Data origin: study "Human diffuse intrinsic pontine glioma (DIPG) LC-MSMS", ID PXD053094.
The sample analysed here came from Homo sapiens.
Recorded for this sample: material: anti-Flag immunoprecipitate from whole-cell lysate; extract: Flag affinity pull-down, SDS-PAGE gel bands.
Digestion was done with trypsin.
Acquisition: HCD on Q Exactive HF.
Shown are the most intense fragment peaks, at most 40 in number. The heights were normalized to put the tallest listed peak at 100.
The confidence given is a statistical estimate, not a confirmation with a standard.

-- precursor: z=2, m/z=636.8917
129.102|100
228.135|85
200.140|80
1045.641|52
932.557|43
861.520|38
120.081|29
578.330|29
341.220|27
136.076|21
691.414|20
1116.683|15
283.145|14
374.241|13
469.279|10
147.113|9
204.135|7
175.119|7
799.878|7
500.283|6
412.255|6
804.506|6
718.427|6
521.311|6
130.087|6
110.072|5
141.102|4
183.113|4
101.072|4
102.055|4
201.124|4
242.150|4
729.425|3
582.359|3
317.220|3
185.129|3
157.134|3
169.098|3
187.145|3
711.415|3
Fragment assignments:
ion	m/z
y1	147.11
y2	204.14
y3	317.22
y4	374.24
y5	521.31
y6	578.33
y7	691.41
y8	804.51
y9	861.52
y10	932.56
y11	1045.64
y12	1116.68
b2	228.14
b3	341.22
b4	412.26
b5	469.28
b6	582.36
y1-NH3	130.09
a1	129.10
a2	200.14
int. AL-CO	157.13
int. AL	185.13
int. LAG	242.15
imm F	120.08
Proposed peptide: (+57.02)-VALAGLLGFGLGK
Confidence in the match: 85%
Intensity explained: 86%; Bonds covered: 12 of 12; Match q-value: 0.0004; Protein match: OCIA domain-containing protein 2 (OCIAD2, Q56VL3); Residues: 87-99; Observed mass: 1271.769 Da